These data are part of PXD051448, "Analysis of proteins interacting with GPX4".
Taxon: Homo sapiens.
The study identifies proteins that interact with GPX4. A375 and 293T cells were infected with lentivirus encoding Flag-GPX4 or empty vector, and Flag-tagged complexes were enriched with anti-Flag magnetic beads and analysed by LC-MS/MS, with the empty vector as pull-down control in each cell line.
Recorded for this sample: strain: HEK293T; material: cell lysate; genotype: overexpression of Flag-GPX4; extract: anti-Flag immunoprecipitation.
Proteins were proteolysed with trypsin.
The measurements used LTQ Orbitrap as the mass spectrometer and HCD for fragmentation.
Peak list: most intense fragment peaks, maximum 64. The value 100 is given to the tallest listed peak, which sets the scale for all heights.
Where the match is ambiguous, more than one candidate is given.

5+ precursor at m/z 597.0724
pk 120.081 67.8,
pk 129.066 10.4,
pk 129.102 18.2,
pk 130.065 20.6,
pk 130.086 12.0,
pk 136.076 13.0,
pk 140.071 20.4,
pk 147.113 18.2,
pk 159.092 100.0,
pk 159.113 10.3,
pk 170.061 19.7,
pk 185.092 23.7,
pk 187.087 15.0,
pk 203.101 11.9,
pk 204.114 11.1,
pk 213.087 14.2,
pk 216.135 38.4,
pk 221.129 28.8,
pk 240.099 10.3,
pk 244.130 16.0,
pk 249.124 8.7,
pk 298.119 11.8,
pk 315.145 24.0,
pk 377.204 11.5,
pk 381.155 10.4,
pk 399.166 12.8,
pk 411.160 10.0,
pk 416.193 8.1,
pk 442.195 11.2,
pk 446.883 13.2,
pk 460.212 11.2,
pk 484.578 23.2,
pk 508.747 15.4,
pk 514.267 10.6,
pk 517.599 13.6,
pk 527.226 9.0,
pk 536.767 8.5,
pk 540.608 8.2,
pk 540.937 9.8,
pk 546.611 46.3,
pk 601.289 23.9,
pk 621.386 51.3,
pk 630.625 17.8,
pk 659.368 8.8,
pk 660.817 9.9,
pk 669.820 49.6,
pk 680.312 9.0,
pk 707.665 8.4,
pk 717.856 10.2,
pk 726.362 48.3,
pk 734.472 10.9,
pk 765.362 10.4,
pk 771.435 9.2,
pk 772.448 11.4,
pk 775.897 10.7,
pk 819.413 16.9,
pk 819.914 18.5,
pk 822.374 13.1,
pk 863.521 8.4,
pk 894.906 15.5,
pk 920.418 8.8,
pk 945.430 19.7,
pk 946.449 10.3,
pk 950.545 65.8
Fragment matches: y1 +K 147.113, y3 +TE 377.204, y4 +H 514.267, y6 +NH 765.362, y9++ +GLH 536.767, y10++ +E 601.289, y11++ +H 669.820, y11+++ 446.883, y12++ +L 726.362, y12+++ 484.578, y13++ +V 775.897, y13+++ 517.599, y14++ +S 819.413, y14+++ 546.611, y15++ +C[Trioxidation] 894.906, y16++ +T 945.430, y16+++ 630.625, y1-H2O 129.102, y1-NH3 130.086, y4-NH3++ 249.124, y11-H2O++ 660.817, y12-NH3++ 717.856, b2-H2O 213.087, b3-H2O 399.166, b4-H2O 527.226, a2 203.101, int WQ 315.145, int TWQ 416.193, imm F 120.081, imm W 159.092, y14++ isotope 819.914
Top candidate: ETWQQGNTFTC[Trioxidation]SVLHEGLHNHHTEK (90%)
Formula: C126H185N39O44S
Calculated mass: 2980.3158 Da
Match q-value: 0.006
Observed mass: 2980.326 Da
Order not fixed by the main ion series: E1-F9, G17-H19, N20-H21, T23-E24